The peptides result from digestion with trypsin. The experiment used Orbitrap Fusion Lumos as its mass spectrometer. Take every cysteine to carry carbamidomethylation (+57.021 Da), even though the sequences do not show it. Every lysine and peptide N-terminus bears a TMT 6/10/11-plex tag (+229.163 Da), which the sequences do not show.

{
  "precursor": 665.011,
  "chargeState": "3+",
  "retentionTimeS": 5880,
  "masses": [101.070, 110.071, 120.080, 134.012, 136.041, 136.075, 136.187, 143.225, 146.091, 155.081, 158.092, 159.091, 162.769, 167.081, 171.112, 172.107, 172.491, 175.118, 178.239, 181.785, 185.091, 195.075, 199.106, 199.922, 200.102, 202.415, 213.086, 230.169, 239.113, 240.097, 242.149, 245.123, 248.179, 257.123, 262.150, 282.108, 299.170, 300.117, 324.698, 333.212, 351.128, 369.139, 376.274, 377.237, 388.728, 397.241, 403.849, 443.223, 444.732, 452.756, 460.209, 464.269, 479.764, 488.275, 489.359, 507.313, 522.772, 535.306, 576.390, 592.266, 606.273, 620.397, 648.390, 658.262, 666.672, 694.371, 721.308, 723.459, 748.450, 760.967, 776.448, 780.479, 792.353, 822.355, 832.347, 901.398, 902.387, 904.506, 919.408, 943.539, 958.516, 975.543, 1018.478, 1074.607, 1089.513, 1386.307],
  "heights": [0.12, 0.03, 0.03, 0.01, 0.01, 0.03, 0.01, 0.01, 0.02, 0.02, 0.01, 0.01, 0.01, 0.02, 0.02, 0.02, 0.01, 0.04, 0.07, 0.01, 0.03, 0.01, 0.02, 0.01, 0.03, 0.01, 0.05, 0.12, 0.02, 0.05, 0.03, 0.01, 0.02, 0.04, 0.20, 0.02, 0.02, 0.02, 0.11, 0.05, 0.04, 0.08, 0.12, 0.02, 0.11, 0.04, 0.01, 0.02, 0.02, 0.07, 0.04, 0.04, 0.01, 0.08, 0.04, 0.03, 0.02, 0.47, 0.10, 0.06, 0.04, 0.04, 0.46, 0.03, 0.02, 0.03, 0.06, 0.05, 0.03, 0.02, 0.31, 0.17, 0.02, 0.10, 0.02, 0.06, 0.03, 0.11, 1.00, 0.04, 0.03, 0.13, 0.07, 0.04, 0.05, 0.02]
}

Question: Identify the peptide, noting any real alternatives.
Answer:
- FSALQQAVPTENTDSR | high

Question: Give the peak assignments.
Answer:
ion	m/z
y1	175.12
y2	262.15
y5	592.27
y6	721.31
y7	822.36
y8	919.41
y8^2	460.21
y9	1018.48
y10	1089.51
b1	377.24
b2	464.27
b3	535.31
b4	648.39
b5	776.45
b6	904.51
b7	975.54
b8	1074.61
y1-NH3	158.09
y2-NH3	245.12
y8-H2O	901.40
y8-NH3	902.39
b7-NH3	958.52
a3	507.31
a4	620.40
a5	748.45
int AV	171.11
int QA-CO	172.11
int PT	199.11
int QA	200.10
int LQ	242.15
int QQ	257.12
int QAV	299.17
int PTENTD	658.26
imm(Q)	101.07
imm(F)	120.08
cleaved tag	230.17

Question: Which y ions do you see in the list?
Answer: y1, y2, y5, y6, y7, y8, y9 and y10.

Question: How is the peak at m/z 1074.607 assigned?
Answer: At m/z 1074.607 the ion is b8, which denotes the first 8 residues (FSALQQAV), charge 1+.

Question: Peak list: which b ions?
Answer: b1, b2, b3, b4, b5, b6, b7 and b8.